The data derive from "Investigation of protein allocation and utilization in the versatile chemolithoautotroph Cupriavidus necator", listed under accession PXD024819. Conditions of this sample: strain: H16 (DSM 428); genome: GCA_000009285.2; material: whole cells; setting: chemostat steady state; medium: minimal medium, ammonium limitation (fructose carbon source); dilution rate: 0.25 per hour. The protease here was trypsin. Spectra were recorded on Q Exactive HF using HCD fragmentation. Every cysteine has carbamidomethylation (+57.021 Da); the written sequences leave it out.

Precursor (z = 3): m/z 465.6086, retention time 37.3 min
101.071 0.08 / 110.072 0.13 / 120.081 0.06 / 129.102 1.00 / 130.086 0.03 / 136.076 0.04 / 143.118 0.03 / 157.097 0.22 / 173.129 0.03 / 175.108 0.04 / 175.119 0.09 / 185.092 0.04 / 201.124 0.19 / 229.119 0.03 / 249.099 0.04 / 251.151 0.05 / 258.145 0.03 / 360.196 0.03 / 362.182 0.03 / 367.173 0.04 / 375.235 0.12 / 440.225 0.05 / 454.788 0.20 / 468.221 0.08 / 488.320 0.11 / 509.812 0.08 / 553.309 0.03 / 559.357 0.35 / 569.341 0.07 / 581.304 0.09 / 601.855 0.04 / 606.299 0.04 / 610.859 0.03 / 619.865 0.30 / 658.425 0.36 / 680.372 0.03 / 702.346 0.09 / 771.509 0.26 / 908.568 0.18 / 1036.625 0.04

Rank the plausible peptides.
1) GVTTQHLVALSLR, 0.99

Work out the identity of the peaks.
| m/z | ion |
|---|---|
| 101.071 | imm. Q |
| 110.072 | imm. H |
| 129.102 | a(2) |
| 157.097 | b(2) |
| 173.129 | int(VT-CO) |
| 175.119 | y(1) |
| 201.124 | int(VT) |
| 251.151 | int(HL) |
| 258.145 | b(3) |
| 360.196 | b(7)-H2O(2+) |
| 367.173 | int(TQH) |
| 375.235 | y(3) |
| 454.788 | y(8)(2+) |
| 468.221 | int(TTQH) |
| 488.320 | y(4) |
| 509.812 | y(9)-H2O(2+) |
| 559.357 | y(5) |
| 569.341 | y(10)(2+) |
| 601.855 | b(12)-H2O(2+) |
| 606.299 | b(6)-H2O |
| 610.859 | b(12)(2+) |
| 619.865 | y(11)(2+) |
| 658.425 | y(6) |
| 771.509 | y(7) |
| 908.568 | y(8) |
| 1036.625 | y(9) |

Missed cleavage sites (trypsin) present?
The peptide contains none.

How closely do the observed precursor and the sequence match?
The deviation from the calculated m/z of 465.6087 is -0.1 ppm.

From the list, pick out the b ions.
b2, b3 and b12.